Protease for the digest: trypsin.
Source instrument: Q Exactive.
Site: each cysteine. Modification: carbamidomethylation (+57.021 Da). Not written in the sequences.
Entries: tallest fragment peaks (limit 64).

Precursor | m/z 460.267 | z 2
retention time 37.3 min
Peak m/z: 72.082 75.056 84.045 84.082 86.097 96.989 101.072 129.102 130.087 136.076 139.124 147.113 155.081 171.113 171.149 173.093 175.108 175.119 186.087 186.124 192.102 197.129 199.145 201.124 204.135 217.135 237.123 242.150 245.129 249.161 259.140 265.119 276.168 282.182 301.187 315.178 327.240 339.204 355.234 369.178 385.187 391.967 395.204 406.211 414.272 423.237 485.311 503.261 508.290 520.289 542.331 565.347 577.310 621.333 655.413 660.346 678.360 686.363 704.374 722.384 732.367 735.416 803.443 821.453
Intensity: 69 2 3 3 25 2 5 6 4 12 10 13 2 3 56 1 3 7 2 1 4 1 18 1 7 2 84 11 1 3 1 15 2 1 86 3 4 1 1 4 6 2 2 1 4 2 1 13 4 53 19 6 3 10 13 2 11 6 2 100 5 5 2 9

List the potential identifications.
1. TYIGALPGK	high

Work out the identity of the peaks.
84.082 = imm K-NH3 | 86.097 = imm L/I | 129.102 = y1-H2O | 130.087 = y1-NH3 | 136.076 = imm Y | 147.113 = y1 | 186.124 = y2-H2O | 204.135 = y2 | 237.123 = a2 | 242.150 = int IGA | 265.119 = b2 | 282.182 = int ALP | 301.187 = y3 | 339.204 = int GALP | 355.234 = int IGAL | 414.272 = y4 | 485.311 = y5 | 542.331 = y6 | 655.413 = y7
Another precursor seems to contribute: VVTTPFTR, 2+, precursor 460.76. Ions: 175.119 = y1 | 199.145 = b2 | 276.168 = y2 | 423.237 = y3 | 520.289 = y4 | 621.333 = y5 | 722.384 = y6 | 821.453 = y7